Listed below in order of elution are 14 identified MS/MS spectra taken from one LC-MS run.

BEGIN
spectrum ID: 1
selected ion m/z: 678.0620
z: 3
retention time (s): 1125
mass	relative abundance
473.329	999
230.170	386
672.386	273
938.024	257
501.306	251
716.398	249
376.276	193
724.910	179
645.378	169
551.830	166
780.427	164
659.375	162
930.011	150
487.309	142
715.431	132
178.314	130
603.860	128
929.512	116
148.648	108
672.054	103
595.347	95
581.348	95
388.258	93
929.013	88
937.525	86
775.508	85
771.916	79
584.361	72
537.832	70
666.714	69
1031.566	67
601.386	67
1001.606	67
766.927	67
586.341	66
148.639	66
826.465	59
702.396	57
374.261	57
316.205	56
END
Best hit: [+229.1629]-TK[+229.1629]SPETSQNQPK[+229.1629]
Match probability: 0.99
Runners-up: none close
Labelled peaks: 230.170 is intact tag; 376.276 is y1; 388.258 is b3++; 473.329 is y2; 501.306 is b5++; 551.830 is b6++; 584.361 is y3-NH3; 586.341 is b7-H2O++; 595.347 is b7++; 601.386 is y3; 659.375 is b8++; 672.054 is prec-H2O+++; 672.386 is prec-NH3+++; 715.431 is y4; 716.398 is b9++; 771.916 is b10-NH3++; 775.508 is b3; 780.427 is b10++; 826.465 is y5-NH3; 1001.606 is b5; 1031.566 is y7

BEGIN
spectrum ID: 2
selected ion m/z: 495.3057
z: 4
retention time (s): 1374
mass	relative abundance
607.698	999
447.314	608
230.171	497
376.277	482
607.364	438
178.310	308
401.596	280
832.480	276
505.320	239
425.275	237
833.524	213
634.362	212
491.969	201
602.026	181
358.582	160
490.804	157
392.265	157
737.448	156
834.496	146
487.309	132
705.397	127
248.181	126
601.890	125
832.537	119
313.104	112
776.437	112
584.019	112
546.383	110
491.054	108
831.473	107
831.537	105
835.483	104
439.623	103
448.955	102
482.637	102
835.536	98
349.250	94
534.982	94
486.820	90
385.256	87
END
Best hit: [+229.1629]-K[+229.1629]K[+229.1629]EEAAEEK[+229.1629]
Match probability: 0.99
Runners-up: none close
Labelled peaks: 230.171 is intact tag; 358.582 is b3+++; 376.277 is y1; 401.596 is b4+++; 425.275 is b5+++; 448.955 is b6+++; 487.309 is y2-H2O; 490.804 is prec-H2O++++; 491.054 is prec-NH3++++; 491.969 is b7+++; 505.320 is y2; 534.982 is b8+++; 601.890 is b4++; 634.362 is y3; 705.397 is y4; 737.448 is b7++; 776.437 is y5

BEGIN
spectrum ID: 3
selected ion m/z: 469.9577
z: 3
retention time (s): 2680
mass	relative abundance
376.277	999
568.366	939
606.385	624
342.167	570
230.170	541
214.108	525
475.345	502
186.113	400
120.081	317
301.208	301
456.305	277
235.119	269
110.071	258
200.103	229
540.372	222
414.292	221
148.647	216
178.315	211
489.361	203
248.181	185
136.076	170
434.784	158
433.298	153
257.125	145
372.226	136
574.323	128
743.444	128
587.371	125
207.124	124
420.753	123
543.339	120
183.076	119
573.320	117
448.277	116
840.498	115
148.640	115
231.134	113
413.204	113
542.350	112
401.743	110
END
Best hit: [+229.1629]-APAVPHMVK[+229.1629]
Match probability: 0.99
Runners-up: none close
Labelled peaks: 110.071 is immonium H; 207.124 is internal PH-CO; 230.170 is intact tag; 235.119 is internal PH; 301.208 is b1; 372.226 is y4++; 376.277 is y1; 401.743 is b6++; 420.753 is y5++; 475.345 is y2; 540.372 is a4; 568.366 is b4; 606.385 is y3; 743.444 is y4; 840.498 is y5

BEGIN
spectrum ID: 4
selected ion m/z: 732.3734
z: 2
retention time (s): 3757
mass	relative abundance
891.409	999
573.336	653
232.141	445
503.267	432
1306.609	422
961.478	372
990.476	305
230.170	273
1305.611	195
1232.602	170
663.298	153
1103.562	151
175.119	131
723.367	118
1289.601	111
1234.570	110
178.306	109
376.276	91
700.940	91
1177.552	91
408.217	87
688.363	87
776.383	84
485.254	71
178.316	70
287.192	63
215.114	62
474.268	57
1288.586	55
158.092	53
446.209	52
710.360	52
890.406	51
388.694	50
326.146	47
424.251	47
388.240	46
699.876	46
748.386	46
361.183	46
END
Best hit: [+229.1629]-GTDC[+57.0215]LDVLEGR
Match probability: 0.99
Runners-up: none close
Labelled peaks: 158.092 is y1-NH3; 175.119 is y1; 215.114 is y2-NH3; 230.170 is intact tag; 232.141 is y2; 287.192 is b1; 361.183 is y3; 388.240 is b2; 474.268 is y4; 485.254 is b3-H2O; 503.267 is b3; 573.336 is y5; 663.298 is b4; 688.363 is y6; 723.367 is prec-H2O++; 748.386 is a5; 776.383 is b5; 891.409 is b6; 961.478 is y8; 990.476 is b7; 1103.562 is b8; 1177.552 is y10; 1232.602 is b9

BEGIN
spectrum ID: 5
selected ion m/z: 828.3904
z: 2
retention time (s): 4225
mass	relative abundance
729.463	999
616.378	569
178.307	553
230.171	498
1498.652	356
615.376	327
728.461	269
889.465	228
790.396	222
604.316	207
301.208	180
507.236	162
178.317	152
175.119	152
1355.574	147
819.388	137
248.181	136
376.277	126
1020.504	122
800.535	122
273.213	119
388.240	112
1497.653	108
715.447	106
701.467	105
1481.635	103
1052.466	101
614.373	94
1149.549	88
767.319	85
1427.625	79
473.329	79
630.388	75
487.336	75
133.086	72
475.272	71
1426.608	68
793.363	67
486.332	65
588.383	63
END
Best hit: [+229.1629]-ASSEWVMESMNR
Match probability: 0.99
Runners-up: none close
Labelled peaks: 175.119 is y1; 230.171 is intact tag; 273.213 is a1; 301.208 is b1; 388.240 is b2; 475.272 is b3; 507.236 is y4; 604.316 is b4; 767.319 is y6; 790.396 is b5; 819.388 is prec-H2O++; 889.465 is b6; 1020.504 is b7; 1052.466 is y8; 1149.549 is b8; 1355.574 is y11

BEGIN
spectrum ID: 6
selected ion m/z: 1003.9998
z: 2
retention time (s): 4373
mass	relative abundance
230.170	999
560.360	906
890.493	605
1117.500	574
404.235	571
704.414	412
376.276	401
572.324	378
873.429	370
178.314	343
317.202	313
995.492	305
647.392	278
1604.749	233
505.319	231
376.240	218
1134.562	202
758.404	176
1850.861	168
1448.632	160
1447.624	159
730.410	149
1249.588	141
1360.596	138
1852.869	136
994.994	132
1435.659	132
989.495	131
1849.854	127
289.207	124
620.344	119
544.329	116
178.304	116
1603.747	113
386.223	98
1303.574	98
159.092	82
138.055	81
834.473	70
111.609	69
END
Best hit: [+229.1629]-SSPAWDEDWGSPSK[+229.1629]
Match probability: 0.99
Runners-up: none close
Labelled peaks: 159.092 is immonium W; 230.170 is intact tag; 289.207 is a1; 317.202 is b1; 376.240 is a2; 376.276 is y1; 386.223 is b2-H2O; 404.235 is b2; 544.329 is a4; 560.360 is y3; 572.324 is b4; 647.392 is y4; 704.414 is y5; 730.410 is a5; 758.404 is b5; 873.429 is b6; 890.493 is y6; 994.994 is prec-H2O++; 995.492 is prec-NH3++; 1117.500 is b8; 1134.562 is y8; 1249.588 is y9; 1303.574 is b9; 1360.596 is b10; 1435.659 is y10; 1447.624 is b11; 1448.632 is b11 isotope; 1603.747 is y12

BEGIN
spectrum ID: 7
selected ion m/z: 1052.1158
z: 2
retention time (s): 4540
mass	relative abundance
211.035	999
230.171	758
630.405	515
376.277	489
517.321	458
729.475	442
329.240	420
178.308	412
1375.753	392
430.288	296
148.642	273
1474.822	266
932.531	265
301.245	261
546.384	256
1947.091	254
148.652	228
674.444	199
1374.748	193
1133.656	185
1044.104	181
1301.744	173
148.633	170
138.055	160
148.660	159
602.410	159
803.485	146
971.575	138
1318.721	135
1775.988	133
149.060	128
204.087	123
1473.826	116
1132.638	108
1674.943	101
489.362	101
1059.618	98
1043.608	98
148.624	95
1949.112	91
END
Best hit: [+229.1629]-VTSIVGGQSIEEQGLK[+229.1629]
Match probability: 0.90
Runners-up: none close
Labelled peaks: 230.171 is intact tag; 301.245 is a1; 329.240 is b1; 376.277 is y1; 430.288 is b2; 489.362 is y2; 517.321 is b3; 546.384 is y3; 602.410 is a4; 630.405 is b4; 674.444 is y4; 729.475 is b5; 803.485 is y5; 932.531 is y6; 971.575 is b8; 1043.608 is prec-NH3++; 1044.104 is prec-NH3++ isotope; 1132.638 is y8; 1374.748 is y11; 1473.826 is y12

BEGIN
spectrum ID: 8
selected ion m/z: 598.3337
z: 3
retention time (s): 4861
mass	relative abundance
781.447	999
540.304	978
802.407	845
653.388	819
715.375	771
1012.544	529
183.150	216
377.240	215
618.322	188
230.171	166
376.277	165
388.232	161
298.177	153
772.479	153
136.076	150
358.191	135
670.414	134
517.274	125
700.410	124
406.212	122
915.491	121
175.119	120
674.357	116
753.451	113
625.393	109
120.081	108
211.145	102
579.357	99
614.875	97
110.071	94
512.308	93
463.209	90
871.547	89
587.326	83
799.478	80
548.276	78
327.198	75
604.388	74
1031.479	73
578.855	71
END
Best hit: [+229.1629]-FYIQPLSPTEAAAR
Match probability: 0.99
Runners-up: none close
Labelled peaks: 120.081 is immonium F; 136.076 is immonium Y; 175.119 is y1; 183.150 is internal PL-CO; 211.145 is internal PL; 230.171 is intact tag; 298.177 is internal PLS; 358.191 is y7++; 377.240 is b1; 388.232 is y4; 512.308 is a2; 517.274 is y5; 540.304 is b2; 618.322 is y6; 625.393 is a3; 653.388 is b3; 715.375 is y7; 753.451 is a4; 781.447 is b4; 802.407 is y8; 915.491 is y9; 1012.544 is y10

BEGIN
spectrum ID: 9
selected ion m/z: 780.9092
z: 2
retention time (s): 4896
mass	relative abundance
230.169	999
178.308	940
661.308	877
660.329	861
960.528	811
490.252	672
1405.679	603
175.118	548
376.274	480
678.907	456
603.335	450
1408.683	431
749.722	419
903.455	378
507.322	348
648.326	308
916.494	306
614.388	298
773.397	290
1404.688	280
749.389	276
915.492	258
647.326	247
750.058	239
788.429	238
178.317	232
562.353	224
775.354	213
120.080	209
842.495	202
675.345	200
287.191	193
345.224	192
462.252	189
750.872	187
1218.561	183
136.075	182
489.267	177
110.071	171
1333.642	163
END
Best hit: [+229.1629]-GLNVWDSFTHR
Match probability: 0.90
Runners-up: none close
Labelled peaks: 110.071 is immonium H; 120.080 is immonium F; 175.118 is y1; 230.169 is intact tag; 287.191 is b1; 647.326 is y5

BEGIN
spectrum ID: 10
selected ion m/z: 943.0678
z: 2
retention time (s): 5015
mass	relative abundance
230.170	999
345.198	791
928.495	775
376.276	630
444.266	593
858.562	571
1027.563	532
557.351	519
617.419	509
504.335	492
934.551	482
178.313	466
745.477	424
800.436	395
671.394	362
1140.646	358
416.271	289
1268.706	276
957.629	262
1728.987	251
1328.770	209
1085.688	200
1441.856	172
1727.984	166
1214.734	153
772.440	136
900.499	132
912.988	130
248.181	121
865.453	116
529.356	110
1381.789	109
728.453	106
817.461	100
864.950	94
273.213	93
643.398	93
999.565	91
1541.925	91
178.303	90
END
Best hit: [+229.1629]-DVLNEQVLQLQK[+229.1629]
Match probability: 0.99
Runners-up: none close
Labelled peaks: 230.170 is intact tag; 345.198 is b1; 376.276 is y1; 416.271 is a2; 444.266 is b2; 504.335 is y2; 529.356 is a3; 557.351 is b3; 617.419 is y3; 643.398 is a4; 671.394 is b4; 728.453 is y4-NH3; 745.477 is y4; 772.440 is a5; 800.436 is b5; 858.562 is y5; 900.499 is a6; 928.495 is b6; 934.551 is prec-NH3++; 957.629 is y6; 999.565 is a7; 1027.563 is b7; 1085.688 is y7; 1140.646 is b8; 1214.734 is y8; 1268.706 is b9; 1328.770 is y9; 1381.789 is b10; 1441.856 is y10

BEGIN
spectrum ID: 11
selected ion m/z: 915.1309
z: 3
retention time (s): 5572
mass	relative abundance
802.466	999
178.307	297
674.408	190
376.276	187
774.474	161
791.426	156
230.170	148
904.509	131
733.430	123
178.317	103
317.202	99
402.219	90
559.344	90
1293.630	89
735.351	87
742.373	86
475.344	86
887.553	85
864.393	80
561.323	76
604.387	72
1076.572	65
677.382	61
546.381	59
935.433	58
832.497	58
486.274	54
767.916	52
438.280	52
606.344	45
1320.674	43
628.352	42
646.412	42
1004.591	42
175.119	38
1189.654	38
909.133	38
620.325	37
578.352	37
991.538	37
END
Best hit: [+229.1629]-GDFADEASATTESDIEETLK[+229.1629]R
Match probability: 0.90
Runners-up: none close
Labelled peaks: 175.119 is y1; 230.170 is intact tag; 402.219 is b2; 438.280 is y5++; 559.344 is y7++; 620.325 is b4; 735.351 is b5; 864.393 is b6; 909.133 is prec-H2O+++; 935.433 is b7; 1004.591 is y6
Probably co-isolated: [+229.1629]-VNYANISTNNYALDEVEEVK[+229.1629] [z=3] - 376.276 is y1; 475.344 is y2; 604.387 is y3; 606.344 is b3; 677.382 is b4; 733.430 is y4; 791.426 is b5; 832.497 is y5; 904.509 is b6; 991.538 is b7; 1076.572 is y7; 1189.654 is y8; 1320.674 is b10

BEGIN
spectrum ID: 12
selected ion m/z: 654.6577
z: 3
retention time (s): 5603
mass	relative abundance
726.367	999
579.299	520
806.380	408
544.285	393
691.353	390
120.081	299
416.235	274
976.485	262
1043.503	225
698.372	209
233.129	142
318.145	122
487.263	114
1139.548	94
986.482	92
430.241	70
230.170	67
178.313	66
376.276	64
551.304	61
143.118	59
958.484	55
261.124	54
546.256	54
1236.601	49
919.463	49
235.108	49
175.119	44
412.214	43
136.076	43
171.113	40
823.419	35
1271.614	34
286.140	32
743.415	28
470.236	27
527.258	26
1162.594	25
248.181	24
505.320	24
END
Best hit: [+229.1629]-ADYFPYGIDFGGPTGR
Match probability: 0.99
Runners-up: none close
Labelled peaks: 120.081 is immonium F; 136.076 is immonium Y; 143.118 is internal GI-CO; 171.113 is internal GI; 175.119 is y1; 230.170 is intact tag; 233.129 is internal PY-CO; 261.124 is internal PY; 286.140 is internal GID; 318.145 is internal PYG; 416.235 is b2; 430.241 is y4; 470.236 is y5-NH3; 487.263 is y5; 527.258 is y6-NH3; 544.285 is y6; 546.256 is internal PYGID; 551.304 is a3; 579.299 is b3; 691.353 is y7; 698.372 is a4; 726.367 is b4; 806.380 is y8; 823.419 is b5; 919.463 is y9; 958.484 is y10-H2O; 976.485 is y10; 986.482 is b6; 1043.503 is b7; 1139.548 is y11; 1236.601 is y12; 1271.614 is b9

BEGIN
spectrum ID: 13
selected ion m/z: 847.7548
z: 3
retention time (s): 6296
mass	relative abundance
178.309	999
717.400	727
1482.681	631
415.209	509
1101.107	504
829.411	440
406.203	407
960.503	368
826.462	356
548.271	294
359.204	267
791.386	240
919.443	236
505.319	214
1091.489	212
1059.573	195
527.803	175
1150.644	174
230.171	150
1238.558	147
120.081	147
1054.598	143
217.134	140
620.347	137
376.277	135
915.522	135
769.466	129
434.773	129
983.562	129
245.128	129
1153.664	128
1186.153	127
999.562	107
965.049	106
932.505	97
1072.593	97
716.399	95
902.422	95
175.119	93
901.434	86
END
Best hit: [+229.1629]-ASC[+57.0215]PTTIVPFFGDQPFWGER
Match probability: 0.90
Runners-up: none close
Labelled peaks: 120.081 is immonium F; 175.119 is y1; 230.171 is intact tag; 548.271 is b3; 791.386 is y6; 829.411 is b6-H2O; 901.434 is y7-H2O; 902.422 is y7-NH3; 919.443 is y7; 932.505 is a7; 960.503 is b7; 1059.573 is b8; 1091.489 is y9; 1238.558 is y10; 1482.681 is y12
Probably co-isolated: [+229.1629]-ISPIEVDAVLLTHPDVSQGVAFGVPDEK[+229.1629] [z=4] - 376.277 is y1; 505.319 is y2; 620.347 is y3; 717.400 is y4; 769.466 is b5; 983.562 is b7; 1054.598 is b8; 1153.664 is b9

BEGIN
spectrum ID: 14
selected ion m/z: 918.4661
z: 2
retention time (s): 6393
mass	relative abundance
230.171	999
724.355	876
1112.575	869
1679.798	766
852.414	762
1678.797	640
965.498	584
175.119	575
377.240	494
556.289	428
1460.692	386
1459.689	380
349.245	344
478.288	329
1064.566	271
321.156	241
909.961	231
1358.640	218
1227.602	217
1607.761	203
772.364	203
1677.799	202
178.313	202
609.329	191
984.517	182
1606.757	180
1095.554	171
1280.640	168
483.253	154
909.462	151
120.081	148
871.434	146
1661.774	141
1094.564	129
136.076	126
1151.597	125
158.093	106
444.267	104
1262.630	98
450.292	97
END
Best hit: [+229.1629]-FTMDQLVSEFAYR
Match probability: 0.99
Runners-up: none close
Labelled peaks: 120.081 is immonium F; 136.076 is immonium Y; 158.093 is y1-NH3; 175.119 is y1; 230.171 is intact tag; 321.156 is y2-NH3; 349.245 is a1; 377.240 is b1; 450.292 is a2; 478.288 is b2; 556.289 is y4; 609.329 is b3; 724.355 is b4; 772.364 is y6; 852.414 is b5; 871.434 is y7; 909.462 is prec-H2O++; 909.961 is prec-H2O++ isotope; 965.498 is b6; 984.517 is y8; 1064.566 is b7; 1094.564 is y9-H2O; 1095.554 is y9-NH3; 1112.575 is y9; 1151.597 is b8; 1227.602 is y10; 1262.630 is b9-H2O; 1280.640 is b9; 1358.640 is y11; 1459.689 is y12; 1460.692 is y12 isotope

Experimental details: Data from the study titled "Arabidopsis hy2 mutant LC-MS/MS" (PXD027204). Sample from Arabidopsis thaliana. Sample conditions: strain: Col-4; material: seedlings; genotype: wild type; medium: half-strength Murashige and Skoog, 1% sucrose, agar; fraction: 5. The proteins were cleaved with trypsin. Peptides were fragmented with HCD and the spectra were recorded on Orbitrap Fusion Lumos.